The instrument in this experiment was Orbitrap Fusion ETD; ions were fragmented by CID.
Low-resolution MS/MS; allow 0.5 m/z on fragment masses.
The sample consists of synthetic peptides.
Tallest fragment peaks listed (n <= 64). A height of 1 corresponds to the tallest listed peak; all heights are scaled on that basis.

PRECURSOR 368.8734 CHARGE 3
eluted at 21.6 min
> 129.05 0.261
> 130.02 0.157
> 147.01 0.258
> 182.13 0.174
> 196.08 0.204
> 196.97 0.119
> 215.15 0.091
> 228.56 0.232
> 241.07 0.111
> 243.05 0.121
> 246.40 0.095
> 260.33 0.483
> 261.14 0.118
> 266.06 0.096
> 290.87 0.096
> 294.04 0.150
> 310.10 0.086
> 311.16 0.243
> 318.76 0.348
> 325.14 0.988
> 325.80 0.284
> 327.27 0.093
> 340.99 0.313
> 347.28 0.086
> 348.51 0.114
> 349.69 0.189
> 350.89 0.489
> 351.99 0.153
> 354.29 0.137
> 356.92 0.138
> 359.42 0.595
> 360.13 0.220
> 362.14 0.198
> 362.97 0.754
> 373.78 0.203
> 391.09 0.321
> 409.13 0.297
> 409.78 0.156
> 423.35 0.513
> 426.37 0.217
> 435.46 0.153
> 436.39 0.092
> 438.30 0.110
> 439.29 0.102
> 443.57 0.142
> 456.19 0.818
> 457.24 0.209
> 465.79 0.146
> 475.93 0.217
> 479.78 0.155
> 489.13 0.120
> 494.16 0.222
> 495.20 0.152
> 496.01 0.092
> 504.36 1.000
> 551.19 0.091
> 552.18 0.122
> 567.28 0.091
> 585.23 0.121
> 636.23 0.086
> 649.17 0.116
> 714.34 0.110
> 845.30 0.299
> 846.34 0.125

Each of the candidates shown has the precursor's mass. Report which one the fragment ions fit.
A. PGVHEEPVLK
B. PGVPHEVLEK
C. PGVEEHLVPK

The peptide is PGVHEEPVLK (A). Series b and y, matched ions: 18 for A, 6 for B and 10 for C.

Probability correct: 99%
Assigned peaks: {"y9^2+": 504.36, "b6^2+": 325.14, "y4": 456.19, "prec-18^3+": 362.97, "b8^2+": 423.35, "b5^2+ or y2": 260.33, "b4": 391.09, "b8": 845.30, "y1-18": 129.05, "y1": 147.01, "y8^2+": 475.93, "y7^2+": 426.37, "y4 M+1": 457.24, "b4^2+": 196.08, "b7^2+": 373.78, "b9^2+": 479.78, "b8 M+1": 846.34, "y5": 585.23, "y2-17": 243.05, "b6": 649.17, "y6": 714.34}